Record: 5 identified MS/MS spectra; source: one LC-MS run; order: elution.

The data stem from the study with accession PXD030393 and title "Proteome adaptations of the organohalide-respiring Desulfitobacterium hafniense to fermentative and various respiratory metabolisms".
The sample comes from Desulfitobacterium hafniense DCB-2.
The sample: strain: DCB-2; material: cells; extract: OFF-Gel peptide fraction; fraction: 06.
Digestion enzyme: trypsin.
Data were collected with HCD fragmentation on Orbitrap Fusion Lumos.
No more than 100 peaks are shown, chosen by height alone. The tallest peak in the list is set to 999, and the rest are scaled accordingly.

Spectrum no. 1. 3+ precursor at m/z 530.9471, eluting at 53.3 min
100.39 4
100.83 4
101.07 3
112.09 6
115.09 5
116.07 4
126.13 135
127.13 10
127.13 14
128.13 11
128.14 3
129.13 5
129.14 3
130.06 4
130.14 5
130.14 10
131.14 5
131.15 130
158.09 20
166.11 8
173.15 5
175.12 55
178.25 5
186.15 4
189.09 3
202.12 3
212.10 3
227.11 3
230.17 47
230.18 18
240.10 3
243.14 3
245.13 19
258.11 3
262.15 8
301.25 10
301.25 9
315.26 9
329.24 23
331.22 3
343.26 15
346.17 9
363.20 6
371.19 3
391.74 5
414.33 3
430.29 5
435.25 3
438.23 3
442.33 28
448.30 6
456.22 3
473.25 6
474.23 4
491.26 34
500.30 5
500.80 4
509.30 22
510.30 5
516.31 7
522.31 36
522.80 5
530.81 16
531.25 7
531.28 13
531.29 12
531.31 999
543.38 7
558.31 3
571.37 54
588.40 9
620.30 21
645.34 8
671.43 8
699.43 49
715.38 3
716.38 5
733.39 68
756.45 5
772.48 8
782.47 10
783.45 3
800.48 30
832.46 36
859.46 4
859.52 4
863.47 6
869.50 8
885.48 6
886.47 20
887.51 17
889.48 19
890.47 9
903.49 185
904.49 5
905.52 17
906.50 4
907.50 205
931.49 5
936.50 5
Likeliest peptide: [TMT6plex]-EAAGSAPQFGDRR, fairly high
Modifications: a TMT 6/10/11-plex tag on the N-terminus
Share of listed intensity explained: 18%
Ions assigned: 101.07 is immonium Q; 112.09 is immonium R-NH3; 126.13 is reporter; 127.13 is reporter; 127.13 is reporter; 128.13 is reporter; 128.14 is reporter; 129.13 is reporter; 129.14 is reporter; 130.14 is reporter; 130.14 is reporter; 131.14 is reporter; 131.15 is reporter; 158.09 is y1-NH3; 166.11 is y2++; 175.12 is y1; 230.17 is tag ion; 243.14 is y4-H2O++; 331.22 is y2; 438.23 is y7++; 558.31 is b4; 645.34 is b5; 716.38 is b6

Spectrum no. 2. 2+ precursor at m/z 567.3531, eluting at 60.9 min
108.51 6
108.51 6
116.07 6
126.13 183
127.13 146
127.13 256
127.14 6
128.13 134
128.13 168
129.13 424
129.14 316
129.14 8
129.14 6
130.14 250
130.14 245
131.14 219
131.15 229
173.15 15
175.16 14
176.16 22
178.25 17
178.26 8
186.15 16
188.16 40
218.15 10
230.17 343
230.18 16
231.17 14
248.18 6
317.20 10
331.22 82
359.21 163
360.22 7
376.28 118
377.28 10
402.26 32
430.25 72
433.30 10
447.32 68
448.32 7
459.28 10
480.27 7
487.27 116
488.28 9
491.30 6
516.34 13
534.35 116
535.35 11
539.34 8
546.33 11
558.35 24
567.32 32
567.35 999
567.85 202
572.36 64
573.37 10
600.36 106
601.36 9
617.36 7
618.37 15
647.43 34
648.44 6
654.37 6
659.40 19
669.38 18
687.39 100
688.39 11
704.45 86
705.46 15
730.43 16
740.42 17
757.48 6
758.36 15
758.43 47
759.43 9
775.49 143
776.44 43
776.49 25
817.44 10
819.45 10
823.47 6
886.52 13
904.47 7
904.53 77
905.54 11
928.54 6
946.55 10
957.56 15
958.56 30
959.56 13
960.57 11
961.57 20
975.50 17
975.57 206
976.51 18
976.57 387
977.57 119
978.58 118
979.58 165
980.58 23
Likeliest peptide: [TMT6plex]-EAGLSAK[TMT6plex], high
Modifications: a TMT 6/10/11-plex tag on the N-terminus and a TMT 6/10/11-plex tag on K7
Share of listed intensity explained: 78%
Ions assigned: 126.13 is reporter; 127.13 is reporter; 127.13 is reporter; 127.14 is reporter; 128.13 is reporter; 128.13 is reporter; 129.13 is reporter; 129.14 is reporter; 129.14 is reporter; 129.14 is reporter; 130.14 is reporter; 130.14 is reporter; 131.14 is reporter; 131.15 is reporter; 230.17 is tag ion; 231.17 is tag ion isotope; 331.22 is a1; 359.21 is b1; 360.22 is b1 isotope; 376.28 is y1; 377.28 is y1 isotope; 402.26 is a2; 430.25 is b2; 447.32 is y2; 448.32 is y2 isotope; 459.28 is a3; 487.27 is b3; 488.28 is b3 isotope; 516.34 is y3-H2O; 534.35 is y3; 535.35 is y3 isotope; 558.35 is precursor-H2O++; 567.35 is precursor++; 567.85 is precursor++ isotope; 572.36 is a4; 573.37 is a4 isotope; 600.36 is b4; 601.36 is b4 isotope; 647.43 is y4; 648.44 is y4 isotope; 659.40 is a5; 669.38 is b5-H2O; 687.39 is b5; 688.39 is b5 isotope; 704.45 is y5; 705.46 is y5 isotope; 730.43 is a6; 740.42 is b6-H2O; 757.48 is y6-H2O; 758.43 is b6; 759.43 is b6 isotope; 775.49 is y6; 776.49 is y6 isotope

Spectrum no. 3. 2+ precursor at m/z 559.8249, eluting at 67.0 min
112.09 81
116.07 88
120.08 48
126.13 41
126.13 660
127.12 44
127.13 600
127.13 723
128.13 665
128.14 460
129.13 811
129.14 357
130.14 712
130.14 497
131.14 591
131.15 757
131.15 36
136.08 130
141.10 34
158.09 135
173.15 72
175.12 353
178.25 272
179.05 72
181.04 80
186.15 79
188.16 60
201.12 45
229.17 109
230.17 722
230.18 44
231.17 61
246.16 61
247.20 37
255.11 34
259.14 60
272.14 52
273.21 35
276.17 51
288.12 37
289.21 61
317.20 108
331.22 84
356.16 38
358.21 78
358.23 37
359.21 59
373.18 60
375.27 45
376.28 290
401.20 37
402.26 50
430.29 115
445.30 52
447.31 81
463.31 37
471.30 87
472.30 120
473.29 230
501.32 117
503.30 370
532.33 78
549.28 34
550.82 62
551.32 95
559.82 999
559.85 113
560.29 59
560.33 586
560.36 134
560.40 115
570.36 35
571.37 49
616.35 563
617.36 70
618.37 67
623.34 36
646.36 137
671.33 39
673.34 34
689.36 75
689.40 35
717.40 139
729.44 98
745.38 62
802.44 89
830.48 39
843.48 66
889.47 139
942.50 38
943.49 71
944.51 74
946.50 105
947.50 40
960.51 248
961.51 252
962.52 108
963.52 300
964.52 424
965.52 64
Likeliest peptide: [TMT6plex]-SLADINTR, high
Modifications: a TMT 6/10/11-plex tag on the N-terminus
Share of listed intensity explained: 67%
Ions assigned: 112.09 is immonium R-NH3; 126.13 is reporter; 126.13 is reporter; 127.12 is reporter; 127.13 is reporter; 127.13 is reporter; 128.13 is reporter; 128.14 is reporter; 129.13 is reporter; 129.14 is reporter; 130.14 is reporter; 130.14 is reporter; 131.14 is reporter; 131.15 is reporter; 131.15 is reporter; 158.09 is y1-NH3; 175.12 is y1; 230.17 is tag ion; 231.17 is tag ion isotope; 259.14 is y2-NH3; 276.17 is y2; 289.21 is a1; 317.20 is b1; 373.18 is y3-NH3; 430.29 is b2; 501.32 is b3; 503.30 is y4; 550.82 is precursor-H2O++; 559.82 is precursor++; 560.33 is precursor++ isotope; 616.35 is b4; 617.36 is b4 isotope; 689.36 is y6; 729.44 is b5; 802.44 is y7; 843.48 is b6

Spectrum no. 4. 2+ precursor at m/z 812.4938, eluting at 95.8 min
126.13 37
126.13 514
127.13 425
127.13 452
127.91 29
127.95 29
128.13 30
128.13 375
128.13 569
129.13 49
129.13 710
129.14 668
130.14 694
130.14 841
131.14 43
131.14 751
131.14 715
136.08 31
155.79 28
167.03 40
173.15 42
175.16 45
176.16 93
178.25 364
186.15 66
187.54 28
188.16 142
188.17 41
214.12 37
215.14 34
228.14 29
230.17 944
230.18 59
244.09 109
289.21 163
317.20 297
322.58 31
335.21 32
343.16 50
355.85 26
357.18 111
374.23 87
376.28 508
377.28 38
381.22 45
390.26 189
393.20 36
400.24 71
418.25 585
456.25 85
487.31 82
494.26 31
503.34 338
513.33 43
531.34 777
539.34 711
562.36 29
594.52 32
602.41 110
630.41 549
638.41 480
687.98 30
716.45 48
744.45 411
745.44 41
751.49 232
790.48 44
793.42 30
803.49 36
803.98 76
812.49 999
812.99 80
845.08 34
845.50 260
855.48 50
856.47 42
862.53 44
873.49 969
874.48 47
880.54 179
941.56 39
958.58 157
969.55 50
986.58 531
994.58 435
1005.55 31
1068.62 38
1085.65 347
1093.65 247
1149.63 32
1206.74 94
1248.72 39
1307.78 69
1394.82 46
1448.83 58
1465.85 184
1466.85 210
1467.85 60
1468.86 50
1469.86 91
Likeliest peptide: [TMT6plex]-STLVNEIVYK[TMT6plex], high
Modifications: a TMT 6/10/11-plex tag on the N-terminus and a TMT 6/10/11-plex tag on K10
Share of listed intensity explained: 88%
Ions assigned: 126.13 is reporter; 126.13 is reporter; 127.13 is reporter; 127.13 is reporter; 128.13 is reporter; 128.13 is reporter; 128.13 is reporter; 129.13 is reporter; 129.13 is reporter; 129.14 is reporter; 130.14 is reporter; 130.14 is reporter; 131.14 is reporter; 131.14 is reporter; 131.14 is reporter; 136.08 is immonium Y; 214.12 is int VN; 215.14 is int TL; 230.17 is tag ion; 244.09 is int NE; 289.21 is a1; 317.20 is b1; 343.16 is int VNE; 357.18 is int NEI; 376.28 is y1; 377.28 is y1 isotope; 390.26 is a2; 400.24 is b2-H2O; 418.25 is b2; 456.25 is int LVNE; 503.34 is a3; 513.33 is b3-H2O; 531.34 is b3; 539.34 is y2; 602.41 is a4; 630.41 is b4; 638.41 is y3; 716.45 is a5; 744.45 is b5; 751.49 is y4; 803.49 is precursor-H2O++; 803.98 is precursor-NH3++; 812.49 is precursor++; 812.99 is precursor++ isotope; 845.50 is a6; 855.48 is b6-H2O; 856.47 is b6-NH3; 862.53 is y5-H2O; 873.49 is b6; 880.54 is y5; 958.58 is a7; 969.55 is b7-NH3; 986.58 is b7; 994.58 is y6; 1068.62 is b8-NH3; 1085.65 is b8; 1093.65 is y7; 1206.74 is y8; 1248.72 is b9; 1307.78 is y9

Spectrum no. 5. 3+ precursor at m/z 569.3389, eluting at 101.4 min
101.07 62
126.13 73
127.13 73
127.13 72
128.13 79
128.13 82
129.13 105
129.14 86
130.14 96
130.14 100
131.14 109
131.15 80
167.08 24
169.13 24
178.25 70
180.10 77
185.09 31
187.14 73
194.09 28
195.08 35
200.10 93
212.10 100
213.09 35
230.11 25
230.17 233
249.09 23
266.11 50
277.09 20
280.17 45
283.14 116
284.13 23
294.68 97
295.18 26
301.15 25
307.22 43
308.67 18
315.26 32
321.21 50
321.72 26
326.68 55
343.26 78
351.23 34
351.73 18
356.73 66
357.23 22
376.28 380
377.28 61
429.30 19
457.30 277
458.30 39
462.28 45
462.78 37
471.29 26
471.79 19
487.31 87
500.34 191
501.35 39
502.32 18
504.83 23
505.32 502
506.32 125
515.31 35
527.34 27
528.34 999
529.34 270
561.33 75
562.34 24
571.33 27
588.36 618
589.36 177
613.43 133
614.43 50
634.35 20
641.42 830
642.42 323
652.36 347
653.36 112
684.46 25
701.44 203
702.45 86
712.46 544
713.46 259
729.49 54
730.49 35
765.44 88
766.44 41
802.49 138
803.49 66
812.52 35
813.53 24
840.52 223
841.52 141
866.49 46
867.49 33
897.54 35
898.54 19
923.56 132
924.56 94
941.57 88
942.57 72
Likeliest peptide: [TMT6plex]-LNAIAQTLM[Oxidation]EK[TMT6plex], high
Modifications: a TMT 6/10/11-plex tag on the N-terminus, oxidation on M9 and a TMT 6/10/11-plex tag on K11
Share of listed intensity explained: 88%
Ions assigned: 101.07 is immonium Q; 126.13 is reporter; 127.13 is reporter; 127.13 is reporter; 128.13 is reporter; 128.13 is reporter; 129.13 is reporter; 129.14 is reporter; 130.14 is reporter; 130.14 is reporter; 131.14 is reporter; 131.15 is reporter; 200.10 is int AQ; 212.10 is int QT-H2O; 230.11 is int QT; 230.17 is tag ion; 249.09 is int M[Oxidation]E-CO; 277.09 is int M[Oxidation]E; 283.14 is int AQT-H2O; 294.68 is y3-CH4SO++; 295.18 is y3-CH4SO++ isotope; 301.15 is int AQT; 315.26 is a1; 326.68 is y3++; 343.26 is b1; 376.28 is y1; 377.28 is y1 isotope; 429.30 is a2; 457.30 is b2; 458.30 is b2 isotope; 487.31 is y2-H2O; 500.34 is a3; 501.35 is a3 isotope; 505.32 is y2; 506.32 is y2 isotope; 528.34 is b3; 529.34 is b3 isotope; 588.36 is y3-CH4SO; 589.36 is y3-CH4SO isotope; 613.43 is a4; 614.43 is a4 isotope; 634.35 is y3-H2O; 641.42 is b4; 642.42 is b4 isotope; 652.36 is y3; 653.36 is y3 isotope; 684.46 is a5; 701.44 is y4-CH4SO; 702.45 is y4-CH4SO isotope; 712.46 is b5; 713.46 is b5 isotope; 765.44 is y4; 766.44 is y4 isotope; 802.49 is y5-CH4SO; 803.49 is y5-CH4SO isotope; 812.52 is a6; 813.53 is a6 isotope; 840.52 is b6; 841.52 is b6 isotope; 866.49 is y5; 867.49 is y5 isotope; 923.56 is b7-H2O; 924.56 is b7-H2O isotope; 941.57 is b7; 942.57 is b7 isotope